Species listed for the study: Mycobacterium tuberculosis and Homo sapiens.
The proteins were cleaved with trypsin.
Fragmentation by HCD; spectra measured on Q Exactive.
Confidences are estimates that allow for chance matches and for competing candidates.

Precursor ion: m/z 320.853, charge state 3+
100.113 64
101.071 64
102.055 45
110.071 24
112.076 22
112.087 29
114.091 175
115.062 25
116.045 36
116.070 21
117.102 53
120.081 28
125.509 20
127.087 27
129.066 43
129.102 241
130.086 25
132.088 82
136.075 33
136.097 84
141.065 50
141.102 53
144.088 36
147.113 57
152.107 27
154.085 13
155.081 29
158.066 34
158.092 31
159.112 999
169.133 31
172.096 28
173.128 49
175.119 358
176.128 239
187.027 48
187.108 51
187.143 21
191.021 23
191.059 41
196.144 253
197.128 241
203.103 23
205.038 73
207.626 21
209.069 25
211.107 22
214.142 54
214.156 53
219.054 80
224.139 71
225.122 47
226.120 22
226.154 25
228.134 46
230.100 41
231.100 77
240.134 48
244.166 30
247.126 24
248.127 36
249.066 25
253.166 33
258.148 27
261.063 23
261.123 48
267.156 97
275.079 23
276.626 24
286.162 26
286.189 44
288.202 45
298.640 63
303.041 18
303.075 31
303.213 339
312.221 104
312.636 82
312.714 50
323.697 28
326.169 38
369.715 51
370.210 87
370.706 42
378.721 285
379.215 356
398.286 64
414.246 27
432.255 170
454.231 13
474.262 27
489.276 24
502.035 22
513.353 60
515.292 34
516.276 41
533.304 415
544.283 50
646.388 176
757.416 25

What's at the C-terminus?
Arginine [R].

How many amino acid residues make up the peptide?
It contains 8 residues.

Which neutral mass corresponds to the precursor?
959.537 Da; that is (m/z − 1.00728) times 3.

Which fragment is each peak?
175.119,y1 +R
303.213,y2 +K
432.255,y3 +E
533.304,y4 +T
267.156,y4²⁺
646.388,y5 +L
323.697,y5²⁺
187.108,b2 +SV
158.092,y1-NH3
286.189,y2-NH3
414.246,y3-H2O
207.626,y3-H2O²⁺
515.292,y4-H2O
516.276,y4-NH3
258.148,y4-H2O²⁺
757.416,y6-NH3
378.721,y6-H2O²⁺
379.215,y6-NH3²⁺
159.112,a2
228.134,internal-VQ
101.071,Imm-Q
102.055,Imm-E
112.087,Imm-R-NH3

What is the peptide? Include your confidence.
SVQLTEKR [high, 99%]

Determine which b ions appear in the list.
b2.

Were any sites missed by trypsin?
1 skipped, after K7.

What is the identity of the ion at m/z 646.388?
The annotation at m/z 646.388 is y5, which stands for the last 5 residues (LTEKR), charge 1+.